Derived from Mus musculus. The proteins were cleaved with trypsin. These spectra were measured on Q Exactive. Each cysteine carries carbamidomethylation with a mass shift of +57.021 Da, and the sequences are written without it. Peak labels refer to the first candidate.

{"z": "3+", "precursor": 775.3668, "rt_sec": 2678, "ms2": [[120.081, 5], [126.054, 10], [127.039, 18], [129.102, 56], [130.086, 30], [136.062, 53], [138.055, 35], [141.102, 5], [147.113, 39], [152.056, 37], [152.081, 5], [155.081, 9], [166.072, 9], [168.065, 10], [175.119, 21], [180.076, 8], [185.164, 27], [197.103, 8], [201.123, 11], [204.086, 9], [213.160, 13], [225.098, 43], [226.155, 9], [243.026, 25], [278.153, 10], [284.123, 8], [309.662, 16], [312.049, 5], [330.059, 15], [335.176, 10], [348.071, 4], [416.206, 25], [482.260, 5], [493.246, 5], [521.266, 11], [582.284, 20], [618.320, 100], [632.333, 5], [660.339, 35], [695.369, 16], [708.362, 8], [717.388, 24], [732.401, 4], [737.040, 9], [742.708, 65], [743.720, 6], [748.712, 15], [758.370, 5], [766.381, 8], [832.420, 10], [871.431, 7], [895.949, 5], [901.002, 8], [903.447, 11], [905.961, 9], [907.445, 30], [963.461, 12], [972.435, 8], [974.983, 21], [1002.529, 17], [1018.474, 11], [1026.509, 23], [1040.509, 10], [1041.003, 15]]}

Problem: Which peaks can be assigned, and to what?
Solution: 147.113 y1, 278.153 y2, 335.176 y3, 493.246 y5, 963.461 y10, 660.339 y13++, 766.381 y15++, 416.206 b3, 129.102 y1-H2O, 130.086 y1-NH3, 905.961 y18-H3PO4++, 582.284 b5-H3PO4, 695.369 b6-H3PO4, 907.445 b8-H3PO4, 632.333 b11-H3PO4++, 895.949 b17-H3PO4++, 974.983 b19-H3PO4++, 1040.509 b20-H3PO4++, 742.708 p-H3PO4+++, 1041.003 b20-H3PO4++ iso1

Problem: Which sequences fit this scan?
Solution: MQRPS(ph)LPDLSRPNTASGTGMK [99%]